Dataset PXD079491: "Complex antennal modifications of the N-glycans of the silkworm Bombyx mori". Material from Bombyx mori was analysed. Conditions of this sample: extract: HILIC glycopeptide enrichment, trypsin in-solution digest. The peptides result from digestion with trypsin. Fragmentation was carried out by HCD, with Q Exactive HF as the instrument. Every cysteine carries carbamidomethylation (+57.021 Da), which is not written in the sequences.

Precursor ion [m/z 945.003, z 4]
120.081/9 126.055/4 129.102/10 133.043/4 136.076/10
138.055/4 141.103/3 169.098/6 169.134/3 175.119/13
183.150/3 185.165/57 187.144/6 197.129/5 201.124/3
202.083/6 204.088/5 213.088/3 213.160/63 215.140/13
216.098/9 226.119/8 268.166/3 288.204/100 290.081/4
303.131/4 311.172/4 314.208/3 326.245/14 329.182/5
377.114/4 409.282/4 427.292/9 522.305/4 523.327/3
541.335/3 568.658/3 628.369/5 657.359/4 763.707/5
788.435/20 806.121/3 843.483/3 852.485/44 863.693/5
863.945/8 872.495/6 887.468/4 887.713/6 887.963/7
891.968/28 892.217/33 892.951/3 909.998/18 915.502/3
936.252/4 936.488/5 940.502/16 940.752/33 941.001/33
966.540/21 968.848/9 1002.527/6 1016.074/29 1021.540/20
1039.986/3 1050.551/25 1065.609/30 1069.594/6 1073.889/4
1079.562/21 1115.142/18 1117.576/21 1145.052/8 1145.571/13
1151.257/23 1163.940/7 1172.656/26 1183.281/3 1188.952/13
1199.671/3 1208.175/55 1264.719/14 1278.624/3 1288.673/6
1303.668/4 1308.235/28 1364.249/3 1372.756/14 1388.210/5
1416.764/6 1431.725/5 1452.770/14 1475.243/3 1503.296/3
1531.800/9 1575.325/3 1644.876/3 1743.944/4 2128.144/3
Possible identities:
- LVLTNSSGTCESIADVVVLDKPNRPNGPIEVVDIR | 0.99
Molecular formula: C162H274N46O55S; Intensity explained: 84%; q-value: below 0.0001; Order not fixed by the main ion series: L1-V2, P22-D33
Labelled peaks: {"y2": 288.204, "b2": 213.160, "a2": 185.165, "y22^2+": 1208.175, "y15^2+": 852.485, "precursor-17^4+": 940.752, "precursor-17^4+ 13C": 941.001, "y33^4+ 13C": 892.217, "y19^2+": 1065.609, "y18^2+": 1016.074, "y33^4+": 891.968, "y24^2+": 1308.235, "y21^2+": 1172.656, "y29^3+": 1050.551, "y32^3+": 1151.257, "y31^3+": 1117.576, "y17^2+": 966.540, "y30^3+": 1079.562, "y14^2+": 788.435, "y28^3+": 1021.540, "y20^2+": 1115.142, "y16^2+": 909.998, "precursor-18^4+": 940.502, "y23^2+": 1264.719, "y25^2+": 1372.756, "b3": 326.245, "y26^2+": 1452.770, "y1": 175.119, "int(LT)": 215.140, "y33^3+": 1188.952, "y28^2+": 1531.800, "y26^3+": 968.848, "b4": 427.292, "int(TN)": 216.098, "y32^4+ 13C": 863.945, "b33^3+": 1163.940, "y24^3+": 872.495, "int(LT-28)": 187.144, "y27^3+": 1002.527, "int(NS)": 202.083, "y32^4+": 863.693, "int(LTN)": 329.182, "int(LT-18)": 197.129, "b6": 628.369, "int(LTN-18)": 311.172, "int(CE)": 290.081, "int(TNS)": 303.131, "b4-18": 409.282, "immonium C(cam)": 133.043, "int(CES)": 377.114, "b5-18": 523.327, "y27^2+": 1503.296, "y15^3+": 568.658, "b5": 541.335, "y22-17^2+": 1199.671, "y29^2+": 1575.325, "y25-17^2+": 1364.249, "int(GPI)": 268.166, "y25^3+": 915.502, "int(SI)": 201.124, "int(VLT)": 314.208}